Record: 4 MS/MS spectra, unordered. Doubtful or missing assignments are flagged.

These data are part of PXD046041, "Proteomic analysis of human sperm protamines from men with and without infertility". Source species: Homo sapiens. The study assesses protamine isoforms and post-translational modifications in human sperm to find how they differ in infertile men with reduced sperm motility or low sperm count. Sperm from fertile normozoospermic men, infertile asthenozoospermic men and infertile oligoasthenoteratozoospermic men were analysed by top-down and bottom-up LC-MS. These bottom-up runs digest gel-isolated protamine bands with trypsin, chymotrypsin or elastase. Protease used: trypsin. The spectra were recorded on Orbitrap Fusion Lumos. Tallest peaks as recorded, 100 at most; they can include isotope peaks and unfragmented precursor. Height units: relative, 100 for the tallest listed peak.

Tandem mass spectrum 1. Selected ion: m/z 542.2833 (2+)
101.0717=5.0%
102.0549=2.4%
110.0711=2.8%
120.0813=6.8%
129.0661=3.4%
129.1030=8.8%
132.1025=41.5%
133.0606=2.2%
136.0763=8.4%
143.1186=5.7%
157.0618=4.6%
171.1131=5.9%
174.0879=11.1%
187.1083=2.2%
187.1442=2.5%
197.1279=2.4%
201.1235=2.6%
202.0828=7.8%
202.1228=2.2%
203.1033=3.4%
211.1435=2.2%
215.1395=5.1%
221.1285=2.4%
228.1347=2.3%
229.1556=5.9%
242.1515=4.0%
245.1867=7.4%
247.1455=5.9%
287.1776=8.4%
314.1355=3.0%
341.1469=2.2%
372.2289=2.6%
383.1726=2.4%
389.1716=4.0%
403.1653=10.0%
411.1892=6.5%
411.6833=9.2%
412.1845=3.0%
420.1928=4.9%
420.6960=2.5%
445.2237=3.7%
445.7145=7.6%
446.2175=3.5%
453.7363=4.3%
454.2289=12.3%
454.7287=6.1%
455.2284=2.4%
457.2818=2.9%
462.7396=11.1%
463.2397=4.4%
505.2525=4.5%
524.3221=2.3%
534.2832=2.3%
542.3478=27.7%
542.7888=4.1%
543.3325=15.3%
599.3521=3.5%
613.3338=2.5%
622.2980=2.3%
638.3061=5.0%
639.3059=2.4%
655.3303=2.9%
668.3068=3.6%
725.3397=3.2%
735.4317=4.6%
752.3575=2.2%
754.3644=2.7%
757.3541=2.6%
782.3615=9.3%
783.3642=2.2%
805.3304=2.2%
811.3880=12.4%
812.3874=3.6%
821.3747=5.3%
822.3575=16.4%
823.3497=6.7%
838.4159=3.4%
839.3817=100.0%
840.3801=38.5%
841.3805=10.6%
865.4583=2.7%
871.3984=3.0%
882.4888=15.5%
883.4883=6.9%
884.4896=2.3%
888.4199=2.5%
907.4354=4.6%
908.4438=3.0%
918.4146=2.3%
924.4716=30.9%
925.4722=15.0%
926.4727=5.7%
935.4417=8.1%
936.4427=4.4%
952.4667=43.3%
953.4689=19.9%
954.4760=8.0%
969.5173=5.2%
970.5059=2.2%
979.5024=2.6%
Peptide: NSFRYNGLI
Est. probability: 0.99
Also possible: n/a
Matched intensity: 64%
Backbone bonds with an ion: 6 of 8
Peak assignments: imm(F) (120.0813); y1+ (132.1025); imm(Y) (136.0763); internal GL-CO (143.1186); internal GL (171.1131); a2+ (174.0879); b2+ (202.0828); y2+ (245.1867); b6-NH3++ (383.1726); b7-H2O++ (411.1892); b7-NH3++ (411.6833); b7-NH3++ isotope (412.1845); b7++ (420.1928); b7++ isotope (420.6960); b4+ (505.2525); a6+ (754.3644); b6+ (782.3615); b6+ isotope (783.3642); a7+ (811.3880); a7+ isotope (812.3874); b7-H2O+ (821.3747); b7-NH3+ (822.3575); b7+ (839.3817); b7+ isotope (840.3801); b7+ 2nd isotope (841.3805); y7-NH3+ (865.4583); y7+ (882.4888); y7+ isotope (883.4883); y7+ 2nd isotope (884.4896); a8+ (924.4716); a8+ isotope (925.4722); a8+ 2nd isotope (926.4727); b8-NH3+ (935.4417); b8-NH3+ isotope (936.4427); b8+ (952.4667); b8+ isotope (953.4689); b8+ 2nd isotope (954.4760); y8+ (969.5173)

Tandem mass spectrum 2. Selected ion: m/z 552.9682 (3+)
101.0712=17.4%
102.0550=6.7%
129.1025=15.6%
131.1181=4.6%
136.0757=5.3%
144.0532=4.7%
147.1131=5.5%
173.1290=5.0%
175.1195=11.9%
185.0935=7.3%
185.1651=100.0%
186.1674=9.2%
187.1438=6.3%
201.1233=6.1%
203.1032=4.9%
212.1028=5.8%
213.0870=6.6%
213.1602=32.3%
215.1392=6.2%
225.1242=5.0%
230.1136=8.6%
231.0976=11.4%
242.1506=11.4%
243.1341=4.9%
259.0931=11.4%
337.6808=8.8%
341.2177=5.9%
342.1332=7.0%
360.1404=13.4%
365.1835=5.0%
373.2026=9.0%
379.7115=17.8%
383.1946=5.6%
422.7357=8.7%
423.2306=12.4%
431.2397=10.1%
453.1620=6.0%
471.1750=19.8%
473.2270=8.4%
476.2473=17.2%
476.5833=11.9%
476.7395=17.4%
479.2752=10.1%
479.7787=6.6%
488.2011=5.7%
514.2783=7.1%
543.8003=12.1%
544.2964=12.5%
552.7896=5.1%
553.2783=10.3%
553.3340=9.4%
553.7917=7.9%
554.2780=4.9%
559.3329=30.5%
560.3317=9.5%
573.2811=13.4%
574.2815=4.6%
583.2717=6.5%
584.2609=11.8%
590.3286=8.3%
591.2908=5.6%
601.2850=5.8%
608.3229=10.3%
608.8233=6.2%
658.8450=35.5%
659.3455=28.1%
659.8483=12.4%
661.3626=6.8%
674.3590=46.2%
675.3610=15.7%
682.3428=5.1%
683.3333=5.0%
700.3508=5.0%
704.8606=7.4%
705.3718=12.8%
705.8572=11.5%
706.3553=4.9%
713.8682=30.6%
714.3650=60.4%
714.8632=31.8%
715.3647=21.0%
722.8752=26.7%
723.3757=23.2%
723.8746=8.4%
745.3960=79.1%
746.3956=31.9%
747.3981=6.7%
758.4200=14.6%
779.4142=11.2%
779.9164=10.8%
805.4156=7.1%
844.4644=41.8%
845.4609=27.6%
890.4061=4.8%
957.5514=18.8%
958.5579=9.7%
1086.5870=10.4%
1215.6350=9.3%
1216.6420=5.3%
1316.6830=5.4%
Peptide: LNITEEQQ[+0.9840]AVLNRK
Est. probability: 0.20
Also possible: LNITEEQ[+0.9840]QAVLNRK (confidence 0.20); LNITEEQQAVLN[+0.9840]RK (confidence 0.10)
Too few site-determining ions to place the modification firmly.
Peak assignments for the first candidate: imm(Q) (101.0712); imm(E) (102.0550); y1-H2O+ (129.1025); y1+ (147.1131); b3+ (341.2177); y8++ (479.2752); y8++ isotope (479.7787); y9++ (543.8003); y10++ (608.3229); y10++ isotope (608.8233); y11++ (658.8450); y11++ isotope (659.3455); y11++ 2nd isotope (659.8483); b6-H2O+ (682.3428); b6-NH3+ (683.3333); b6+ (700.3508); y8+ (957.5514); y8+ isotope (958.5579); y9+ (1086.5870); y10+ (1215.6350); y10+ isotope (1216.6420); y11+ (1316.6830)

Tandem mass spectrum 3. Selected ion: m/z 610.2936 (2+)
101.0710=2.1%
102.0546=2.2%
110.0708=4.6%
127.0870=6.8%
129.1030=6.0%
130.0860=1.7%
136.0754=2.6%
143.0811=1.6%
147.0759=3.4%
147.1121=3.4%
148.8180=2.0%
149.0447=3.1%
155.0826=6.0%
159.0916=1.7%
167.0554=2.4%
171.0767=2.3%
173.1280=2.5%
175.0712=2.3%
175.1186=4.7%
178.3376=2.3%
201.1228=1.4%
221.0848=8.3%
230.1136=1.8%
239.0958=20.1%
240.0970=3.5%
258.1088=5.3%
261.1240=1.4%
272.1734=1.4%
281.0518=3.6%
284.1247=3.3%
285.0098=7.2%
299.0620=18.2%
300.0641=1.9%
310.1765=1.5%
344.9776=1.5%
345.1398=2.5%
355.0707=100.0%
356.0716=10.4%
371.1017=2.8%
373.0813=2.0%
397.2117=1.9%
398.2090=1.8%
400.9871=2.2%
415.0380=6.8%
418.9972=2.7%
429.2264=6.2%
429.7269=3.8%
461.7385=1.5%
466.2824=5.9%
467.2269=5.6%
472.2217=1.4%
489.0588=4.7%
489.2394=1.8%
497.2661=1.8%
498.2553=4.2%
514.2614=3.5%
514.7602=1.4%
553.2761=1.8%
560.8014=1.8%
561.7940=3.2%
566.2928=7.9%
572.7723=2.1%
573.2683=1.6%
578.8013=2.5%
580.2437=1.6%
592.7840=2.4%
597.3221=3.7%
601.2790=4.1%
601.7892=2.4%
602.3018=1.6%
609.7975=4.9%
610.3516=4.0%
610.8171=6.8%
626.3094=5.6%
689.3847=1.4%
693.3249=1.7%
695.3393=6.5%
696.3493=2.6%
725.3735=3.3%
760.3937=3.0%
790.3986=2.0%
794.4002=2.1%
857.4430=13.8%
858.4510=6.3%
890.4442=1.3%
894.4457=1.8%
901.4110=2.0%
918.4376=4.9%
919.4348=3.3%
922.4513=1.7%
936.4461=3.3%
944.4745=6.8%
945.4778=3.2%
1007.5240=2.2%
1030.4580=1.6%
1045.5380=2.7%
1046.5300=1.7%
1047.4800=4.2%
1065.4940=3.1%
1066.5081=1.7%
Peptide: SSTSPYVTSYK
Est. probability: 0.99
Also possible: n/a
Matched intensity: 21%
Backbone bonds with an ion: 9 of 10
Peak assignments: y1-H2O+ (129.1030); y1-NH3+ (130.0860); imm(Y) (136.0754); a2+ (147.0759); y1+ (147.1121); b2+ (175.0712); b3-H2O+ (258.1088); y2+ (310.1765); b4-H2O+ (345.1398); y3+ (397.2117); y7++ (429.2264); y7++ isotope (429.7269); y4+ (498.2553); y9-H2O++ (514.2614); y9-H2O++ isotope (514.7602); y5+ (597.3221); p-H2O++ (601.2790); p-NH3++ (601.7892); y6+ (760.3937); y7+ (857.4430); y7+ isotope (858.4510); y8+ (944.4745); y8+ isotope (945.4778); y9+ (1045.5380)

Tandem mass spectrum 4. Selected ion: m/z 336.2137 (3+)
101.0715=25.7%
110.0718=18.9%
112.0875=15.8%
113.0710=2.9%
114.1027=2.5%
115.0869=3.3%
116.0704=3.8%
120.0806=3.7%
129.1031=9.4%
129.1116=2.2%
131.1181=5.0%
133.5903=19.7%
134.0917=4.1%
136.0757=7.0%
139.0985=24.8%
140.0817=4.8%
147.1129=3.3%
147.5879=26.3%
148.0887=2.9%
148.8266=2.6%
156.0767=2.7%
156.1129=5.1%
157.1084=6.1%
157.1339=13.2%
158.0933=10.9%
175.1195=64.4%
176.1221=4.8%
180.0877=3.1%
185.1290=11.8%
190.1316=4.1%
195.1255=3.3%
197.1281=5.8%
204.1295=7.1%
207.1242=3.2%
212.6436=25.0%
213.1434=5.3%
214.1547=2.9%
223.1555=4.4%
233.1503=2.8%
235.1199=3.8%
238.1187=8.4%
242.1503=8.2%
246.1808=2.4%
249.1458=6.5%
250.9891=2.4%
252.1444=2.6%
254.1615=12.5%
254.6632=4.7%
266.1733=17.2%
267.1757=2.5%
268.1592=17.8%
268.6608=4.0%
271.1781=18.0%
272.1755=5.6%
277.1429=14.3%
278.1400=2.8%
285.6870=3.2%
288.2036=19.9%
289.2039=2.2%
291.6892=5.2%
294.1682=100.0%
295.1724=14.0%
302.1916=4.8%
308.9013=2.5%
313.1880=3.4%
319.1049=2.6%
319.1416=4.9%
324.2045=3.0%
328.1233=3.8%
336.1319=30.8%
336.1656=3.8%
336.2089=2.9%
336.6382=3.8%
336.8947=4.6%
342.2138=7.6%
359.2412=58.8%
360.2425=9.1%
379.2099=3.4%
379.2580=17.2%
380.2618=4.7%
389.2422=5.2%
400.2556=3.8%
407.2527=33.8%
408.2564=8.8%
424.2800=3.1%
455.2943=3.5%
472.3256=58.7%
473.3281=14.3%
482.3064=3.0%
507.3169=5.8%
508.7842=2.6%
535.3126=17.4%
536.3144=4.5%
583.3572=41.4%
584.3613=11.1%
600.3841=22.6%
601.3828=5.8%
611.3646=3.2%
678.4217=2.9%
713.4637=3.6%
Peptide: RHLQLAIR
Est. probability: 0.99
Also possible: n/a
Matched intensity: 72%
Backbone bonds with an ion: 6 of 7
Peak assignments: imm(Q) (101.0715); imm(H) (110.0718); imm(R-NH3) (112.0875); a1+ (129.1116); b2++ (147.5879); b2++ isotope (148.0887); y1-H2O+ (157.1084); internal LA-CO (157.1339); y1-NH3+ (158.0933); y1+ (175.1195); y1+ isotope (176.1221); internal LA (185.1290); b3-H2O++ (195.1255); b3++ (204.1295); internal LQ-CO (214.1547); internal LQ (242.1503); a2+ (266.1733); a2+ isotope (267.1757); b4++ (268.1592); b4++ isotope (268.6608); y2-NH3+ (271.1781); b2-NH3+ (277.1429); y2+ (288.2036); y2+ isotope (289.2039); b2+ (294.1682); b2+ isotope (295.1724); internal QLA (313.1880); y3-NH3+ (342.2138); y3+ (359.2412); y3+ isotope (360.2425); internal HLQ (379.2099); a3+ (379.2580); a3+ isotope (380.2618); b3-H2O+ (389.2422); b3+ (407.2527); b3+ isotope (408.2564); y4-NH3+ (455.2943); y4+ (472.3256); y4+ isotope (473.3281); a4+ (507.3169); b4+ (535.3126); b4+ isotope (536.3144); y5-NH3+ (583.3572); y5-NH3+ isotope (584.3613); y5+ (600.3841); y5+ isotope (601.3828); y6+ (713.4637)